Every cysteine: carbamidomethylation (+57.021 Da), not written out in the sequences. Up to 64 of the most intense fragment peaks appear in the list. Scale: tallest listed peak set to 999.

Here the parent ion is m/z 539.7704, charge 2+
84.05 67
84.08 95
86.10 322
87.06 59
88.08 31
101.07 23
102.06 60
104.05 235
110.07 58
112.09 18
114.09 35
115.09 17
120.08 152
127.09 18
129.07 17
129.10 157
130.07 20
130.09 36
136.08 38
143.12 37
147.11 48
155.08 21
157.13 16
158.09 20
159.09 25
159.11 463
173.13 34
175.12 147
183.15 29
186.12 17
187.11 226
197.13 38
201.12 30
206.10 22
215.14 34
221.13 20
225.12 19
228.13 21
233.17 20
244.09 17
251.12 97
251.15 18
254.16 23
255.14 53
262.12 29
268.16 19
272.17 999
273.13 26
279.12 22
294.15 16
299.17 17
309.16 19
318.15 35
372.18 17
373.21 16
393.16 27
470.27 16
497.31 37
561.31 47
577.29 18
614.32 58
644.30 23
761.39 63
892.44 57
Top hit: SVMFNLDPR (confidence 98%)
Calculated mass: 1077.5277 Da | Precursor error: -1.4 ppm | Matched intensity: 69% | Bonds covered: 5 of 8 | Protein match: Fatty acid amide hydrolase 1 (EmuJ_000743700, A0A068YC55) | Residues: 309-317
Annotation:
84.05 67 none
84.08 95 none
86.10 322 L/I immonium
87.06 59 N immonium
88.08 31 none
101.07 23 none
102.06 60 none
104.05 235 M immonium
110.07 58 none
112.09 18 R-NH3 immonium
114.09 35 none
115.09 17 none
120.08 152 F immonium
127.09 18 none
129.07 17 none
129.10 157 none
130.07 20 none
130.09 36 none
136.08 38 none
143.12 37 none
147.11 48 none
155.08 21 none
157.13 16 none
158.09 20 y1-NH3+
159.09 25 none
159.11 463 a2+
173.13 34 none
175.12 147 y1+
183.15 29 none
186.12 17 none
187.11 226 b2+
197.13 38 none
201.12 30 none
206.10 22 none
215.14 34 none
221.13 20 none
225.12 19 none
228.13 21 internal-NL
233.17 20 none
244.09 17 none
251.12 97 internal-MF-CO
251.15 18 none
254.16 23 y2-H2O+
255.14 53 y2-NH3+
262.12 29 internal-FN
268.16 19 none
272.17 999 y2+
273.13 26 none
279.12 22 internal-MF
294.15 16 none
299.17 17 none
309.16 19 none
318.15 35 b3+
372.18 17 none
373.21 16 none
393.16 27 internal-MFN
470.27 16 none
497.31 37 none
561.31 47 none
577.29 18 none
614.32 58 y5+
644.30 23 none
761.39 63 y6+
892.44 57 y7+

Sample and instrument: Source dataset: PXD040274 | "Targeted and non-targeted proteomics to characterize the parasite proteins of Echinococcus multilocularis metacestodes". In terms of species, the sample is from Echinococcus multilocularis. Experimental condition: material: metacestode vesicle tissue; method: nanoLC C18, Q Exactive, data-dependent label-free. Digestion protease: trypsin. Peptide fragmentation: HCD.